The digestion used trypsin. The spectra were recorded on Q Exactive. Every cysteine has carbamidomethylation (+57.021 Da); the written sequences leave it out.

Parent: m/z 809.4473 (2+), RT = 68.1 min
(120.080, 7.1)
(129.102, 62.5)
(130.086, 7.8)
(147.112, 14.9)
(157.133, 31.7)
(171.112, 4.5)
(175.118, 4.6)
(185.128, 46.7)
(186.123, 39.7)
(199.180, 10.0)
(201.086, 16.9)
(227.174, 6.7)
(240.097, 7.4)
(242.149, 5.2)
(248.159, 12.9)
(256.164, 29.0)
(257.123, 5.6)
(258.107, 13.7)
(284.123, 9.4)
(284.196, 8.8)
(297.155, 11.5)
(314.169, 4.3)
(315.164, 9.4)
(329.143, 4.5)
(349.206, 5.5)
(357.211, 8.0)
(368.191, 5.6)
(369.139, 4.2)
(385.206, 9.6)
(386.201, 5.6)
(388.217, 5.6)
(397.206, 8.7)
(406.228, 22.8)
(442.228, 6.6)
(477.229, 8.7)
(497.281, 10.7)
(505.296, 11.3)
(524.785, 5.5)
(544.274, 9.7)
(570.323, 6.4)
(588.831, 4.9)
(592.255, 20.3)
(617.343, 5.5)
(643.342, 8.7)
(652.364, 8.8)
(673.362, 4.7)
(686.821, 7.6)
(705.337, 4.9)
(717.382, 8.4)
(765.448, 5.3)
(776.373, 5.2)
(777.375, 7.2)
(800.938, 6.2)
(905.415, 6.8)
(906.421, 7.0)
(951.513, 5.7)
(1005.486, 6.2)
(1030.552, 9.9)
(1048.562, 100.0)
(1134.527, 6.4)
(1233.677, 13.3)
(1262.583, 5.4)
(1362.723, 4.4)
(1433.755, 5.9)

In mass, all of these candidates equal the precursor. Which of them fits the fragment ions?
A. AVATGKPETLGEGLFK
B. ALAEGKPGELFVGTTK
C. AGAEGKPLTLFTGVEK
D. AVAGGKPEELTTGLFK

(B)
Matched b and y ions by option: 3 for A, 21 for B, 2 for C and 3 for D.

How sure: 99%
Annotated peaks: 147.112 y1, 248.159 y2, 349.206 y3, 406.228 y4, 505.296 y5, 652.364 y6, 765.448 y7, 951.513 y9, 1048.562 y10, 524.785 y10++, 588.831 y11++, 1233.677 y12, 617.343 y12++, 1362.723 y13, 1433.755 y14, 717.382 y14++, 185.128 b2, 256.164 b3, 385.206 b4, 442.228 b5, 570.323 b6, 129.102 y1-H2O, 130.086 y1-NH3, 388.217 y4-H2O, 1030.552 y10-H2O, 157.133 a2, 357.211 a4, 186.123 int. GK, 201.086 int. AE, 240.097 int. AEG-H2O, 258.107 int. AEG, 284.123 int. PGE, 297.155 int. EGK-H2O, 314.169 int. LAE, 315.164 int. EGK, 386.201 int. AEGK, 397.206 int. PGEL, 544.274 int. PGELF, 643.342 int. PGELFV, 120.080 F immonium